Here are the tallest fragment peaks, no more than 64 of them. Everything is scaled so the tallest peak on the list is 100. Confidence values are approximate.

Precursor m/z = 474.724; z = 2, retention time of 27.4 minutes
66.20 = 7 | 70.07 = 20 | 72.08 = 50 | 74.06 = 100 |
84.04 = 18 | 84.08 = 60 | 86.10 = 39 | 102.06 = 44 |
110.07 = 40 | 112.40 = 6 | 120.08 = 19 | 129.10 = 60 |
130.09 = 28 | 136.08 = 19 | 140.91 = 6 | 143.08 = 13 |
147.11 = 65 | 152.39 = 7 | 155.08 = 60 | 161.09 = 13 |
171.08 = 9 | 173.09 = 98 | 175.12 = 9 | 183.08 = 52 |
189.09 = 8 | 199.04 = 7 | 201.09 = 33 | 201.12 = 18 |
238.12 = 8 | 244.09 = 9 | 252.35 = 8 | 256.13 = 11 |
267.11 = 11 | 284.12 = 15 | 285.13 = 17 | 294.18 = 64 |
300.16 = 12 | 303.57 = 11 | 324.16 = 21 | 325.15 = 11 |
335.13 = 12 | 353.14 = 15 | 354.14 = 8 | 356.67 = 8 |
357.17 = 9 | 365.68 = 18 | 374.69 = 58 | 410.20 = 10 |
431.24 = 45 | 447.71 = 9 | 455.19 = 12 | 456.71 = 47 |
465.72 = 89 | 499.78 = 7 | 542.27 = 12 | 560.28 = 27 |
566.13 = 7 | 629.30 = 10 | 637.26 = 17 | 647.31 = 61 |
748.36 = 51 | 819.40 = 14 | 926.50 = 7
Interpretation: EATSEHFK
Probability correct: 99%
Modified residues: none | Intensity explained: 73% | Bonds covered: 7 of 7 | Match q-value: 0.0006 | Order not shown by the fragments: none
Annotation: 147.11 = y1, 294.18 = y2, 431.24 = y3, 560.28 = y4, 647.31 = y5, 324.16 = y5²⁺, 748.36 = y6, 374.69 = y6²⁺, 819.40 = y7, 410.20 = y7²⁺, 201.09 = b2, 129.10 = y1-H2O, 130.09 = y1-NH3, 542.27 = y4-H2O, 629.30 = y5-H2O, 365.68 = y6-H2O²⁺, 183.08 = b2-H2O, 284.12 = b3-H2O, 637.26 = b6-H2O, 102.06 = a1, 173.09 = a2, 465.72 = prec-H2O²⁺, 161.09 = internal-TS-CO, 171.08 = internal-TS-H2O, 189.09 = internal-TS, 267.11 = internal-EH, 285.13 = internal-HF, 354.14 = internal-SEH, 455.19 = internal-TSEH, 74.06 = immonium T, 84.04 = immonium E-H2O, 84.08 = immonium K-NH3, 110.07 = immonium H, 120.08 = immonium F

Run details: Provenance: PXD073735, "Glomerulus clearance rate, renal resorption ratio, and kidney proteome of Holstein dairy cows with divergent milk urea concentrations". Species of origin: Bos taurus. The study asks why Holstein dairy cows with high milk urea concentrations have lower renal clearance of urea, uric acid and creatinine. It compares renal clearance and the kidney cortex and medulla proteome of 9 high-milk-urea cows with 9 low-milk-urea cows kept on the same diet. The sample: strain: German Holstein; material: kidney cortex and medulla; medium: total mixed ration, 15% crude protein. Cleavage enzyme: trypsin. Analysis was carried out on Q Exactive HF.